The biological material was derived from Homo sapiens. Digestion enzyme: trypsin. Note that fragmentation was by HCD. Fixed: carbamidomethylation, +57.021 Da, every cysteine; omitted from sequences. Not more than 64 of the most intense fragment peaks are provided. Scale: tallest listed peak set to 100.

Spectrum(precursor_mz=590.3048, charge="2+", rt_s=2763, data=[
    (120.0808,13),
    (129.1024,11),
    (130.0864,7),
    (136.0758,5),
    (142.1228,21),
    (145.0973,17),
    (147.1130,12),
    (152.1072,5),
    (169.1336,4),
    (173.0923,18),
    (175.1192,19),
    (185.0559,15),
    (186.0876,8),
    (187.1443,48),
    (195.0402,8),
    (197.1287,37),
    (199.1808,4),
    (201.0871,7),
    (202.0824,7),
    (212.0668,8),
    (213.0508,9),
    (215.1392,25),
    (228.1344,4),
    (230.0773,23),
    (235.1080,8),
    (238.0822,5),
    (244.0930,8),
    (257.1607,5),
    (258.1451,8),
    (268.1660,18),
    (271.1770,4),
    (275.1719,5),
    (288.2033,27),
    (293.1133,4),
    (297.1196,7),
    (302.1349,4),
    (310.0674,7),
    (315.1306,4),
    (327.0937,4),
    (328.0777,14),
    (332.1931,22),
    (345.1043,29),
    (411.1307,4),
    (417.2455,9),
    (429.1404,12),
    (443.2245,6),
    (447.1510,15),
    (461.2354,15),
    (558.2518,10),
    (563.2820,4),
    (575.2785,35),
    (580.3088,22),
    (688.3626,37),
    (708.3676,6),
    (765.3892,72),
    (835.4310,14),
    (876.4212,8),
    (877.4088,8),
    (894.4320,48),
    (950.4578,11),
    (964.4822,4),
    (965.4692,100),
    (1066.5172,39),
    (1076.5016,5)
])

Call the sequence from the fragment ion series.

With m/z 590.3048 and charge 2+, the precursor has a neutral mass of 1178.595 Da.

y-ion series, C-terminus onward, starting at 19.018 (water plus a proton):
y1 175.1192: +156.1014 = R
y2 288.2033: +113.0841 = L/I
y3 417.2455: +129.0422 = E
y4 580.3088: +163.0633 = Y
y5 708.3676: +128.0588 = Q
y6 765.3892: +57.0216 = G
y7 894.4320: +129.0428 = perhaps E
y8 965.4692: +71.0372 = A
y9 1066.5172: +101.0480 = T
Step from the last y ion to MH+: 113.09 = L/I

That gives LTA(129.0428 Da)GQYELR; these steps do not settle the rest. Mass does not tell L from I, so L stands for either.

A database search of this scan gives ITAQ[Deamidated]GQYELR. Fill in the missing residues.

- Q[Deamidated]: calculated 129.043, observed 129.0428
Total: 1178.593 Da calculated, 1178.595 Da from the precursor.

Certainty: 99%
Peak annotations: 136.0758 (immonium Y), 145.0973 (int(TA-CO)), 173.0923 (int(TA)), 175.1192 (y_1), 186.0876 (int(GQ)), 187.1443 (a_2), 197.1287 (b_2-H2O), 201.0871 (int(AQ[Deamidated])), 215.1392 (b_2), 268.1660 (b_3-H2O), 271.1770 (y_2-NH3), 288.2033 (y_2), 293.1133 (int(YE)), 302.1349 (int(TAQ[Deamidated])), 315.1306 (int(Q[Deamidated]GQ)), 417.2455 (y_3), 563.2820 (y_4-NH3), 580.3088 (y_4), 708.3676 (y_5), 765.3892 (y_6), 876.4212 (y_7-H2O), 877.4088 (y_7-NH3), 894.4320 (y_7), 965.4692 (y_8), 1066.5172 (y_9)
Further peaks fit a co-eluting peptide: DNDFINEGQK, charge 2, m/z 590.27; its peaks: 147.1130 (y_1), 230.0773 (b_2), 275.1719 (y_2), 332.1931 (y_3), 345.1043 (b_3), 461.2354 (y_4), 575.2785 (y_5), 688.3626 (y_6), 835.4310 (y_7), 950.4578 (y_8)